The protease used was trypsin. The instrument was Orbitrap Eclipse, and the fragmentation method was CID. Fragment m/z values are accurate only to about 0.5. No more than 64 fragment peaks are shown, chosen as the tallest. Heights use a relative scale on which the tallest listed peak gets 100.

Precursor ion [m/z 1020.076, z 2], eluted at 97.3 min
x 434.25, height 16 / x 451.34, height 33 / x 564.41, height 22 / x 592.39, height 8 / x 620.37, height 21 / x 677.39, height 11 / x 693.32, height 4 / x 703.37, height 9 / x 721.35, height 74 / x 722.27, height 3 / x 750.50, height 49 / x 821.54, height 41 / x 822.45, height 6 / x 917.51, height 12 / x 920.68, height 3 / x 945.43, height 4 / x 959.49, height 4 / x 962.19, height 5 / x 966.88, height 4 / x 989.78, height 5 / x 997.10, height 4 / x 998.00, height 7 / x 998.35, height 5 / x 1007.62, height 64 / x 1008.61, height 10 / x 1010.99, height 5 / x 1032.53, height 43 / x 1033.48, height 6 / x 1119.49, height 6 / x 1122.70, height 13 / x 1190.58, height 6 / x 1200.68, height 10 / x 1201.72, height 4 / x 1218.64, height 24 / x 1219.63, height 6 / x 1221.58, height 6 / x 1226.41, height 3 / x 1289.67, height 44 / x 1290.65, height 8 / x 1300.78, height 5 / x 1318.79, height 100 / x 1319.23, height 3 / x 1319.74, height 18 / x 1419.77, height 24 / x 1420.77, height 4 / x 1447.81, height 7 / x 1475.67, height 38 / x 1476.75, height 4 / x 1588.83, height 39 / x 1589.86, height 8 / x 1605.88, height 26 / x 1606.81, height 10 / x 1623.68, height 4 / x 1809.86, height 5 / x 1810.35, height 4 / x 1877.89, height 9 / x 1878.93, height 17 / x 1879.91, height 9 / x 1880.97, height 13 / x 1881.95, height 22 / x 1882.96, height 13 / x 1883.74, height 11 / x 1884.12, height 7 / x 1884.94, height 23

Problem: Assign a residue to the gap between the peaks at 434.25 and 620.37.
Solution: The observed gap, 186.12, agrees with the residue mass of tryptophan (W), 186.08.

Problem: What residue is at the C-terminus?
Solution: K = lysine.

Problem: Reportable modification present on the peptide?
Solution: Yes, it carries a TMTpro tag on the N-terminus and a TMTpro tag on K12.

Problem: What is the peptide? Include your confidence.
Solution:
#1 [TMTpro]-EWTPVDSVAWLK[TMTpro], confident, 99%

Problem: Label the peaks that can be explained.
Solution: 434.25: b1 | 451.34: y1 | 564.41: y2 | 592.39: a2 | 620.37: b2 | 693.32: a3 | 703.37: b3-18 | 721.35: b3 | 722.27: b3 M+1 | 750.50: y3 | 821.54: y4 | 822.45: y4 M+1 | 917.51: b5 | 920.68: y5 | 1007.62: y6 | 1008.61: y6 M+1 | 1010.99: parent-18(2+) | 1032.53: b6 | 1033.48: b6 M+1 | 1119.49: b7 | 1122.70: y7 | 1190.58: a8 | 1200.68: b8-18 | 1201.72: b8-18 M+1 | 1218.64: b8 | 1219.63: b8 M+1 | 1221.58: y8 | 1289.67: b9 | 1290.65: b9 M+1 | 1300.78: y9-18 | 1318.79: y9 | 1419.77: y10 | 1420.77: y10 M+1 | 1447.81: a10 | 1475.67: b10 | 1476.75: b10 M+1 | 1588.83: b11 | 1589.86: b11 M+1 | 1605.88: y11 | 1606.81: y11 M+1

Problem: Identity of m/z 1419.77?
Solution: m/z 1419.77 corresponds to y10, i.e. the last 10 residues (TPVDSVAWLK), charge 1+.